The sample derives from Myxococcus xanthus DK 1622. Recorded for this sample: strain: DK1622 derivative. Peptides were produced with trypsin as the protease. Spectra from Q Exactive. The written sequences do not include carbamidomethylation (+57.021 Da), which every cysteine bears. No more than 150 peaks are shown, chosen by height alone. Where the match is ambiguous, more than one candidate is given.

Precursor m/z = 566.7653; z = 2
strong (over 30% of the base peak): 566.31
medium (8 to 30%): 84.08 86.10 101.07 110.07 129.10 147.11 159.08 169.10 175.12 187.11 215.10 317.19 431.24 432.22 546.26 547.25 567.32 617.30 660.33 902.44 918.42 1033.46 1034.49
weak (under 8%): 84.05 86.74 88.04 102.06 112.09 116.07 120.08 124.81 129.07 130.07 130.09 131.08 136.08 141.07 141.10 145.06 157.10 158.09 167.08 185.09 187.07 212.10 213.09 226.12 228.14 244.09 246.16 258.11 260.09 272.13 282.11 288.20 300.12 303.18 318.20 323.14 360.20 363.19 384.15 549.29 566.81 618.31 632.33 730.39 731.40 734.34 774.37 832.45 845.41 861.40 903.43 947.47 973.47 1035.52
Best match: VDGSNLDDAAR
Estimated probability: 0.99
Calculated monoisotopic mass: 1131.5156 Da; Matched intensity: 31%; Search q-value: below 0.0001; Protein match: Transporter, small conductance mechanosensitive ion channel (MscS) family (MXAN_0606, Q1DEP9); Location: 313-323; Species: Myxococcus xanthus; Observed mass: 1131.516 Da
Peak assignments: 86.10: immonium L/I, 175.12: y1, 547.25: y5, 918.42: y9, 1033.46: y10, 432.22: y4, 660.33: y6, 317.19: y3, 215.10: b2, 187.11: a2, 774.37: y7, 158.09: y1-NH3, 112.09: immonium R-NH3, 88.04: immonium D, 861.40: y8, 272.13: b3, 258.11: int DAA, 260.09: int DGS, 318.20: y3 M+1, 246.16: y2